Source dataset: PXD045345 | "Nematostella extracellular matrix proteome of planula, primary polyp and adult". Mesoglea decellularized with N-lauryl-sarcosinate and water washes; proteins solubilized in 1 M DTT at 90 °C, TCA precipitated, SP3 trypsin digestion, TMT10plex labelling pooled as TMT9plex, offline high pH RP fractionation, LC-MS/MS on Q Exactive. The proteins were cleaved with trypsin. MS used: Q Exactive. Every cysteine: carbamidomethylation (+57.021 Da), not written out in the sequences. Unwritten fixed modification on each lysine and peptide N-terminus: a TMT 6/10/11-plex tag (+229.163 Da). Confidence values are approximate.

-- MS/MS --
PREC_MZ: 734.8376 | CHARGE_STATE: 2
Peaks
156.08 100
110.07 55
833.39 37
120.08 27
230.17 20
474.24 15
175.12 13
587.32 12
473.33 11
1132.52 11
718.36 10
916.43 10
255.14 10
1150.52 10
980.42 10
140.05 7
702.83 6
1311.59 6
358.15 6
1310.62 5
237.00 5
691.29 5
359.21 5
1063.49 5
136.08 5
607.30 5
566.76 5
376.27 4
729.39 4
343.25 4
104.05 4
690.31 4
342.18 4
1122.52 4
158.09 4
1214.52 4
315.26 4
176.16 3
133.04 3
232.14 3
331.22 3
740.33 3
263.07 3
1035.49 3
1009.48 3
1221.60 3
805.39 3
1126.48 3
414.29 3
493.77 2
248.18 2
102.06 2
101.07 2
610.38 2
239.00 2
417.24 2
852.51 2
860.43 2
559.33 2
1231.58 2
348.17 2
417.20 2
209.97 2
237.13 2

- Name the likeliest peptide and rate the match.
  EDLMDM[Oxidation]FSVH [very high]

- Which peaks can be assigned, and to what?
  y_1 (156.08); immonium H (110.07); b_5 (833.39); immonium F (120.08); tag ion (230.17); b_2 (474.24); b_3 (587.32); b_4 (718.36); b_6-CH4SO (916.43); y_2 (255.14); b_8-CH4SO (1150.52); b_6 (980.42); parent-CH4SO(2+) (702.83); b_1 (359.21); b_7-CH4SO (1063.49); immonium M (104.05); y_3 (342.18); b_8 (1214.52); a_1 (331.22); int(DM[Oxidation]) (263.07); a_5 (805.39); immonium E (102.06); a_3 (559.33); y_2-H2O (237.13)